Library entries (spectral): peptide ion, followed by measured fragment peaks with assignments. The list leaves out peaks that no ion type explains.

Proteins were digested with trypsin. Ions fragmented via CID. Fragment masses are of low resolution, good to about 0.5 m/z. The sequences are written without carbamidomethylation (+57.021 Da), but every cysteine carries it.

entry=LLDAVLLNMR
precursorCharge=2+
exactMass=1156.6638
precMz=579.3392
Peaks
MZ=227.06|INT=15 <b2>
MZ=306.02|INT=20 <y2>
MZ=341.97|INT=11 <b3>
MZ=385.00|INT=8 <a4>
MZ=413.07|INT=20 <b4>
MZ=420.04|INT=93 <y3>
MZ=421.03|INT=20 <y3 M+1>
MZ=484.16|INT=15 <a5>
MZ=512.12|INT=71 <b5>
MZ=513.09|INT=29 <b5 M+1>
MZ=533.14|INT=97 <y4>
MZ=534.14|INT=31 <y4 M+1>
MZ=625.17|INT=56 <b6>
MZ=626.24|INT=26 <b6 M+1>
MZ=646.15|INT=100 <y5>
MZ=647.19|INT=44 <y5 M+1>
MZ=738.25|INT=54 <b7>
MZ=739.16|INT=27 <b7 M+1>
MZ=745.27|INT=27 <y6>
MZ=816.28|INT=11 <y7>
MZ=835.28|INT=9 <b8-NH3>
MZ=931.23|INT=60 <y8>
MZ=932.27|INT=33 <y8 M+1>
Confidence: 99%

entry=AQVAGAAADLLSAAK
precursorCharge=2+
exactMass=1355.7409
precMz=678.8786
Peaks
MZ=200.02|INT=18 <b2 or y2-H2O>
MZ=299.08|INT=32 <b3>
MZ=370.07|INT=25 <b4>
MZ=376.09|INT=78 <y4>
MZ=481.01|INT=22 <b6-NH3>
MZ=498.09|INT=32 <b6>
MZ=569.05|INT=37 <b7>
MZ=640.27|INT=30 <b8>
MZ=717.33|INT=49 <y7>
MZ=755.12|INT=19 <b9>
MZ=788.17|INT=65 <y8>
MZ=789.28|INT=34 <y8 M+1>
MZ=859.14|INT=97 <y9>
MZ=860.05|INT=58 <y9 M+1>
MZ=930.25|INT=34 <y10>
MZ=931.12|INT=26 <y10 M+1>
MZ=981.23|INT=59 <b11>
MZ=987.28|INT=100 <y11>
MZ=988.23|INT=55 <y11 M+1>
MZ=1058.31|INT=52 <y12>
MZ=1157.28|INT=31 <y13>
MZ=1158.11|INT=25 <y13 M+1>
Confidence: 99%

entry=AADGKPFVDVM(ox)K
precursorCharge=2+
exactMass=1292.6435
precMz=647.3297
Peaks
MZ=393.04|INT=22 <y3>
MZ=394.05|INT=7 <y3 M+1>
MZ=425.05|INT=23 <b5-H2O>
MZ=442.99|INT=18 <b5>
MZ=508.10|INT=14 <y4>
MZ=508.99|INT=4 <y4 M+1>
MZ=518.70|INT=33 <y9++>
MZ=523.10|INT=11 <b6-NH3>
MZ=576.39|INT=64 <y10++>
MZ=851.19|INT=100 <y7>
MZ=852.19|INT=68 <y7 M+1>
MZ=901.10|INT=21 <b9>
MZ=902.19|INT=13 <b9 M+1>
MZ=979.19|INT=8 <y8>
MZ=980.27|INT=7 <y8 M+1>
Confidence: 99%

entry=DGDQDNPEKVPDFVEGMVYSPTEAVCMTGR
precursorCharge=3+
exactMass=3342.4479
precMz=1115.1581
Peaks
MZ=624.09|INT=30 <y5>
MZ=794.08|INT=14 <y7>
MZ=843.41|INT=16 <b15++>
MZ=922.95|INT=12 <y8>
MZ=987.22|INT=77 <b18++>
MZ=1007.18|INT=17 <y9-NH3>
MZ=1068.70|INT=100 <b19++>
MZ=1121.12|INT=65 <y10>
MZ=1122.18|INT=45 <y10 M+1>
MZ=1208.16|INT=69 <y11>
MZ=1209.25|INT=40 <y11 M+1>
MZ=1360.99|INT=52 <b25++>
MZ=1464.77|INT=14 <y26++>
Confidence: 99%

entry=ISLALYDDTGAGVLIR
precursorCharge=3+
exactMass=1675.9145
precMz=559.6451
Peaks
MZ=279.28|INT=7 <y5++>
MZ=288.16|INT=28 <y2>
MZ=385.13|INT=10 <b4>
MZ=401.18|INT=77 <y3>
MZ=402.16|INT=13 <y3 M+1>
MZ=451.36|INT=7 <y9++>
MZ=496.64|INT=22 <b9++>
MZ=498.18|INT=15 <b5>
MZ=500.14|INT=20 <y4>
MZ=508.82|INT=63 <y10++>
MZ=589.22|INT=16 <b12++>
MZ=590.19|INT=31 <y11++>
MZ=638.88|INT=100 <b13++>
MZ=661.14|INT=29 <b6>
MZ=662.23|INT=13 <b6 M+1>
MZ=695.31|INT=40 <b14++>
MZ=752.14|INT=69 <b15++>
Confidence: 99%